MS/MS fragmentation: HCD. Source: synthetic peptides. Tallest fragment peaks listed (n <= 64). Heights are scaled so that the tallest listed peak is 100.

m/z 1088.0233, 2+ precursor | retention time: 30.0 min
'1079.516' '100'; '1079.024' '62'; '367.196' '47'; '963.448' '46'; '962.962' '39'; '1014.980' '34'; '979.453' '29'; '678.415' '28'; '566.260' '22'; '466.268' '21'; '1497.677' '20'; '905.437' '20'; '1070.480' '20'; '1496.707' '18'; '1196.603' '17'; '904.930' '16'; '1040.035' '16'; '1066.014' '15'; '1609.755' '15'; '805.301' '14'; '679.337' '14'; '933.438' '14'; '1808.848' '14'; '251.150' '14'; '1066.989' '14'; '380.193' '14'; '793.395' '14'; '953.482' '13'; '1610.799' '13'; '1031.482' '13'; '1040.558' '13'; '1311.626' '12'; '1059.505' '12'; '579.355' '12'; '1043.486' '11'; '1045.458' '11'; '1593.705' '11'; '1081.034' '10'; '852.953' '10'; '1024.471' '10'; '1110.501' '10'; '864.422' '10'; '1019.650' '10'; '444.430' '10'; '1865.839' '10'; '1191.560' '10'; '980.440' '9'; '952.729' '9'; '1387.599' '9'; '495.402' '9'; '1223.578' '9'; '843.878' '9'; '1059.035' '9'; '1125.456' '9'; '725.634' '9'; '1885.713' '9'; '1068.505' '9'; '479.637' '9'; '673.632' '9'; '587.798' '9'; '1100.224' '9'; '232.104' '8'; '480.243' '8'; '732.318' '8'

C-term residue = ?
Lysine (K).

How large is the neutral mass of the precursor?
2174.032 Da, calculated as (m/z − 1.00728) × 2.

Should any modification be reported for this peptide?
Yes, record carbamidomethylation on C12.

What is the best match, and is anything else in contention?
IHEADINADKDC[Carbamidomethyl]DVLVGYK
Probability correct: 0.99
Close rivals: n/a

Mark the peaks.
1079.516 [parent-17^2+]; 1079.024 [parent-18^2+]; 367.196 [y3]; 962.962 [y17^2+]; 1014.980 [b18^2+]; 979.453 [b9]; 678.415 [y6]; 566.260 [b5]; 466.268 [y4]; 905.437 [b16^2+ M+1]; 1496.707 [y13]; 1196.603 [y10]; 904.930 [b16^2+]; 679.337 [b6]; 933.438 [b17^2+]; 1808.848 [b16]; 251.150 [b2]; 380.193 [b3]; 793.395 [b7]; 953.482 [y8]; 1031.482 [y18^2+]; 1311.626 [y11]; 579.355 [y5]; 864.422 [b8]; 1068.505 [y9]

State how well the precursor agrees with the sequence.
With a calculated m/z of 1088.0230, the error comes to +0.3 ppm.

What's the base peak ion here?
The peak at m/z 1079.516 is parent-17^2+: the whole peptide after loss of ammonia.

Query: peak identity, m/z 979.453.
For m/z 979.453, the assignment is b9: the first 9 residues (IHEADINAD), charge 1+.